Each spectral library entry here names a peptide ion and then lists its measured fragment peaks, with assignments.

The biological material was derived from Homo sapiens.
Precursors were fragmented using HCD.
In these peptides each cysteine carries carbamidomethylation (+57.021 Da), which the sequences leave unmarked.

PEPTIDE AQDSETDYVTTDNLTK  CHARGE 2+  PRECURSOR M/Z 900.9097
101.07	78	imm. Q
129.10	116	y1-H2O
136.08	130	imm. Y
147.11	148	y1
155.08	77	?
166.05	205	?
172.11	95	a2
183.08	639	b2-NH3
199.07	116	int(SE-H2O)
200.10	999	b2
203.07	116	int(DS)
217.08	172	int(SE)
244.09	266	int(QD)
248.16	310	y2
298.10	203	b3-NH3
314.10	223	int(DSE-H2O)
315.13	427	b3
331.12	125	int(QDS)
332.11	92	int(DSE)
361.24	117	y3
380.14	83	int(TDY)
384.15	107	b4-H2O
385.13	95	b4-NH3
402.16	106	b4
415.14	121	?
432.17	89	int(TTDN)
433.16	80	int(DSET)
475.29	342	y4
545.26	123	?
548.18	82	?
590.31	184	y5
691.36	284	y6
792.41	835	y7
891.48	369	y8
1054.54	328	y9
1169.57	235	y10
1270.61	382	y11
1399.65	87	y12
1486.68	134	y13
1601.71	171	y14
Match confidence: 99%

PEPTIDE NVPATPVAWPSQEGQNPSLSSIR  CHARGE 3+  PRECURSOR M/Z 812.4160
101.07	95	imm. Q
141.10	157	int(PA-CO)
159.09	210	imm. W
169.10	398	int(PA)
169.13	91	int(VP-CO)
175.12	170	y1
186.12	955	a2
197.13	100	int(VP)
214.12	247	b2
252.13	120	int(PAT-H2O)
268.17	274	int(VPA)
270.14	455	int(PAT)
295.14	108	int(PSQ-H2O)
313.15	108	int(PSQ)
375.24	98	y3
380.22	131	y7++
426.25	107	?
442.19	161	int(PSQE)
454.24	189	int(PVAW)
462.27	237	y4
466.27	126	int(PATPV)
470.33	218	?
519.29	111	?
537.30	269	int(PATPVA)
575.35	101	y5
627.27	110	int(PSQEGQ)
662.38	130	y6
705.37	114	?
723.39	219	?
741.30	119	?
741.86	105	y14-NH3++
750.38	393	y14++
759.44	999	y7
843.42	123	y15++
873.48	363	y8
1001.54	94	y9
1058.56	381	y10
1187.60	221	y11
1402.69	122	y13
1499.75	515	y14
Match confidence: 99%

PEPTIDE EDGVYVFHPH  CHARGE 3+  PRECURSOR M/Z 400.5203
102.06	67	a1
110.07	269	imm. H
119.05	54	?
120.08	254	imm. F
129.10	343	?
136.08	999	imm. Y
137.12	59	?
139.05	35	?
147.04	35	?
155.08	44	?
155.13	34	?
156.08	233	y1
175.12	53	?
181.06	206	?
199.07	118	?
201.12	37	?
209.06	38	?
226.12	81	?
227.07	169	b2-H2O
235.12	441	y2-H2O
235.14	465	int(VY-CO)
253.13	698	y2
257.14	34	int(FH-CO)
263.14	131	int(VY)
285.13	85	int(FH)
318.67	49	y5++
319.14	45	?
320.16	34	int(GVY)
337.15	249	?
354.17	74	?
355.16	72	?
372.18	55	y3-H2O
384.20	108	int(VFH)
390.19	39	y3
519.26	46	?
537.26	218	y4
547.26	39	?
636.33	102	y5
637.32	87	?
799.38	60	y6
Match confidence: 99%

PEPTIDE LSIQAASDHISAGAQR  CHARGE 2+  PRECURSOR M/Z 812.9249
101.07	233	imm. Q
110.07	193	imm. H
126.05	59	?
129.10	180	?
131.12	119	?
136.08	69	?
138.05	138	?
173.13	262	a2
175.12	355	y1
183.11	106	b2-H2O
200.10	151	int(QA)
201.12	636	b2
229.12	68	?
242.15	331	int(IQ)
296.20	270	b3-H2O
313.19	144	int(IQA)
329.18	259	int(SIQ)
382.21	185	?
400.22	122	int(SIQA)
431.24	279	y4
502.27	190	y5
589.31	925	y6
592.29	113	y12++
639.31	58	?
647.31	111	y13-H2O++
647.81	182	y13-NH3++
702.39	436	y7
756.38	115	y15++
839.45	999	y8
895.46	61	a9
923.46	58	b9
954.48	293	y9
1041.51	744	y10
1095.53	61	?
1112.55	791	y11
1114.54	108	?
1183.58	718	y12
1294.61	137	y13-NH3
1311.65	220	y13
1312.64	65	?
Match confidence: 99%